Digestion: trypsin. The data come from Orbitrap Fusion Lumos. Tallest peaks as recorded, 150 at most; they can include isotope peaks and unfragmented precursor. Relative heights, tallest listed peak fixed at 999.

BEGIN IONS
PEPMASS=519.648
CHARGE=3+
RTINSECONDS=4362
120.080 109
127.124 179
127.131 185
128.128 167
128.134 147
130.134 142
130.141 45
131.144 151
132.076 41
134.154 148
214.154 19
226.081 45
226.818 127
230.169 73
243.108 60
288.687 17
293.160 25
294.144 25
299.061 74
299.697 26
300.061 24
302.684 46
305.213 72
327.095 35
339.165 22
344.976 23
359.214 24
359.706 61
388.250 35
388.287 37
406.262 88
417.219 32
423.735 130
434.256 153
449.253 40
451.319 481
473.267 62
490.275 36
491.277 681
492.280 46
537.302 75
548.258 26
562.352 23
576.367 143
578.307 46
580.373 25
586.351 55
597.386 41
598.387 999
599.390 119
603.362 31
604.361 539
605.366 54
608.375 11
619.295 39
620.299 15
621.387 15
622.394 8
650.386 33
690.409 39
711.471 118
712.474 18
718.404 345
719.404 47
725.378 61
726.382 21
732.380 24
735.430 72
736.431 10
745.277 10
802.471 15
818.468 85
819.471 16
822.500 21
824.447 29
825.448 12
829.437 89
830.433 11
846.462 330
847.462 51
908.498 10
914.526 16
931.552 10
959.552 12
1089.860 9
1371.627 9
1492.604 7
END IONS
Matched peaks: 451.319 (y1 +K[+304.2071]), 598.387 (y2 +F), 299.697 (y2++), 711.471 (y3 +I), 434.256 (b1 +[+304.2071]-E), 491.277 (b2 +G), 604.361 (b3 +L), 718.404 (b4 +N), 846.462 (b5 +Q), 959.552 (b6 +I), 580.373 (y2-H2O), 822.500 (y4-NH3), 473.267 (b2-H2O), 586.351 (b3-H2O), 829.437 (b5-NH3), 406.262 (a1), 576.367 (a3), 690.409 (a4), 818.468 (a5), 931.552 (a6), 243.108 (internal NQ), 120.080 (F immonium), 305.213 (tag ion), 127.124 (reporter ion), 127.131 (reporter ion), 128.128 (reporter ion), 128.134 (reporter ion), 130.134 (reporter ion), 130.141 (reporter ion), 131.144 (reporter ion), 134.154 (reporter ion), 492.280 (b2 M+1), 599.390 (y2 M+1), 605.366 (b3 M+1), 712.474 (y3 M+1), 719.404 (b4 M+1), 819.471 (a5 M+1), 830.433 (b5-NH3 M+1), 847.462 (b5 M+1)
Hits: {"[+304.2071]-EGLNQIFK[+304.2071]": "85%", "[+304.2071]-EGLNQLFK[+304.2071]": "15%"}
Modified residues: a TMTpro tag on the N-terminus and a TMTpro tag on K8; Monoisotopic mass: 1555.9219 Da; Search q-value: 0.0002; Measured neutral mass: 1555.922 Da